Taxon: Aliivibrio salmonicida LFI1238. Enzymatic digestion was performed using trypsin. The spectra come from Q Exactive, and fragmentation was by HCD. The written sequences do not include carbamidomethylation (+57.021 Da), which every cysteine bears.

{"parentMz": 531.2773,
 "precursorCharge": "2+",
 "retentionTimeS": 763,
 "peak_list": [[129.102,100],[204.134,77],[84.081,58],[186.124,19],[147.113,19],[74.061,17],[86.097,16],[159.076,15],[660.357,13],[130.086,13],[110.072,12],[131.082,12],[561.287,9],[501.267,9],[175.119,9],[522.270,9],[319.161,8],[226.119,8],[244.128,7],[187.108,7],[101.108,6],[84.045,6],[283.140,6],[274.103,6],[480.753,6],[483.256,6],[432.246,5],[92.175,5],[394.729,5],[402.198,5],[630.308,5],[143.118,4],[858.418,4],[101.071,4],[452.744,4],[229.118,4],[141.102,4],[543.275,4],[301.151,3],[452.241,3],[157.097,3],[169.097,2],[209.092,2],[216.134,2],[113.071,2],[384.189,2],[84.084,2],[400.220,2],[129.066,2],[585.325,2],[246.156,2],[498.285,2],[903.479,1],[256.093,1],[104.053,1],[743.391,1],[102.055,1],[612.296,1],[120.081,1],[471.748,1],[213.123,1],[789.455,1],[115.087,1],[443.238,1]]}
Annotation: 74.061: a1+, 84.045: E-H2O immonium, 84.081: K-NH3 immonium, 86.097: L/I immonium, 101.108: K immonium, 102.055: E immonium, 129.102: y1-H2O+, 130.086: y1-NH3+, 131.082: a2+, 147.113: y1+, 159.076: b2+, 186.124: y2-H2O+, 187.108: y2-NH3+, 204.134: y2+, 216.134: int(DK-CO), 229.118: int(VE), 244.128: int(DK), 256.093: b3-H2O+, 274.103: b3+, 301.151: y3-H2O+, 319.161: y3+, 384.189: b4-H2O+, 394.729: y7++, 400.220: int(GDKV), 402.198: b4+, 432.246: y4+, 443.238: y8-H2O++, 452.241: y8++, 471.748: y9-H2O++, 480.753: y9++, 483.256: b5-H2O+, 501.267: b5+, 522.270: p-H2O++, 543.275: y5-H2O+, 561.287: y5+, 612.296: b6-H2O+, 630.308: b6+, 660.357: y6+, 743.391: b7+, 858.418: b8+, 903.479: y8+
Call: TGDKVELDGK, probability 0.99
Theoretical neutral mass: 1060.5401 Da
Precursor error: -0.0 ppm
Intensity explained: 86%
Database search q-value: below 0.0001
Order not fixed by the main ion series: none